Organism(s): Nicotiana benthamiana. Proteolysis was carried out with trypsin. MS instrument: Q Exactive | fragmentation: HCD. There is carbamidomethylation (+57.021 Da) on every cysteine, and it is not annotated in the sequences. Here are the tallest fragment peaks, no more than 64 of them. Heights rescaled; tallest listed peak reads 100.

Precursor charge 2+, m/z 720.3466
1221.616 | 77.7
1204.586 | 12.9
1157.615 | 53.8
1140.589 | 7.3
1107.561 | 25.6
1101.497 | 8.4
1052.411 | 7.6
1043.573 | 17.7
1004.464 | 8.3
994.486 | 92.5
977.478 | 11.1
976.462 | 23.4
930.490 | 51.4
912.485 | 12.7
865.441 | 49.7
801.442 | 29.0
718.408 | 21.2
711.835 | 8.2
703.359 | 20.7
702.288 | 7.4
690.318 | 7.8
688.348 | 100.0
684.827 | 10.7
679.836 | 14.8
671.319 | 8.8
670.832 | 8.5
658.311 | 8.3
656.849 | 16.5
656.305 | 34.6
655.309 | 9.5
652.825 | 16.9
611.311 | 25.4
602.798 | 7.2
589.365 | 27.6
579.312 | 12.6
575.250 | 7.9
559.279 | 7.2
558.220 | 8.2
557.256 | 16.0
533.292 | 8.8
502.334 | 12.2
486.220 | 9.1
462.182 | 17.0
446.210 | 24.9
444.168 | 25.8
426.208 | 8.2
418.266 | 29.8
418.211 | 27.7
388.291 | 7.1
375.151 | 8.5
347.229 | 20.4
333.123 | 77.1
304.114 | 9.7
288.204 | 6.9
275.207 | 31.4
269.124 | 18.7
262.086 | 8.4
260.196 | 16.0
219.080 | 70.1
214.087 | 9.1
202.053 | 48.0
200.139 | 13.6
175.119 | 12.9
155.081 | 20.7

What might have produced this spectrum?
1. AM[Oxidation]NLEM[Oxidation]ESNLKK (99%)

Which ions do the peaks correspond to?
155.081: b2-64 | 219.080: b2 | 262.086: int. M[Oxidation]N | 269.124: b3-64 | 275.207: y2 | 333.123: b3 | 388.291: y3 | 418.211: a4 | 446.210: b4 | 502.334: y4 | 558.220: b5-17 | 575.250: b5 | 579.312: y10-64^2+ | 589.365: y5 | 602.798: y10-17^2+ | 611.311: y10^2+ | 652.825: y11-64^2+ | 684.827: y11^2+ | 688.348: precursor-64^2+ | 711.835: precursor-17^2+ | 718.408: y6 | 801.442: y7-64 | 865.441: y7 | 930.490: y8-64 | 994.486: y8 | 1043.573: y9-64 | 1052.411: b9 | 1107.561: y9 | 1157.615: y10-64 | 1204.586: y10-17 | 1221.616: y10

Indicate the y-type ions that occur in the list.
y2, y3, y4, y5, y6, y7, y8, y9, y10 and y11.

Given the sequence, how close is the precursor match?
The calculated value is m/z 720.3471, and the resulting error is -0.7 ppm.

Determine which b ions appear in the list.
b2, b3, b4, b5 and b9.

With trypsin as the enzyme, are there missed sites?
The chain stayed uncut after K11, which makes 1.